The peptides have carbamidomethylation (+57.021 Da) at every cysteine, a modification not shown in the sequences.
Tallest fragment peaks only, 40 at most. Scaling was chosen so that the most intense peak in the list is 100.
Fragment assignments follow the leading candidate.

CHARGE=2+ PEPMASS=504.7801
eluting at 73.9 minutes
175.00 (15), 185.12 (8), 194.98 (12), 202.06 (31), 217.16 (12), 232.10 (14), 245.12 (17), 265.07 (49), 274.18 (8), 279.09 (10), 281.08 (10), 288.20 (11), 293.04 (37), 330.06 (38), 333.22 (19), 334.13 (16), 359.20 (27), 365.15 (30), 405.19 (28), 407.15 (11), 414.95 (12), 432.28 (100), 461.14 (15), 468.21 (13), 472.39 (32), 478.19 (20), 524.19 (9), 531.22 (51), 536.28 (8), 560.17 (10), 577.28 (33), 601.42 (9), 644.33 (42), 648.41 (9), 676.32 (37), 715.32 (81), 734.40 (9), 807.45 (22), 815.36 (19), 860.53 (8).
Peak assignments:
mz,ion
175.00,y1
185.12,b2-NH3
202.06,b2
232.10,y2
333.22,y3
365.15,b3
432.28,y4
461.14,b4-NH3 or y8 2+
478.19,b4
531.22,y5
560.17,b5-NH3
577.28,b5
644.33,y6
676.32,b6
807.45,y7
Potential peptides:
1) SNYLVVTGR [99%]
Modified residues: none
Formula: C44H73N13O14
Monoisotopic mass: 1007.5400 Da
Intensity explained: 48%
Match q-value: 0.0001
Order not shown by the fragments: S1-N2

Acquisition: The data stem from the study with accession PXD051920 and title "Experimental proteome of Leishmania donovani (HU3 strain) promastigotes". Sampled organism(s): Leishmania donovani. Experimental condition: strain: HU3; material: promastigote cells; time: mid-logarithmic growth phase; medium: RPMI with 10% fetal bovine serum and hemin. Protein digestion was performed with trypsin. Acquisition instrument: LTQ Orbitrap Velos. Fragment m/z values are accurate only to about 0.5.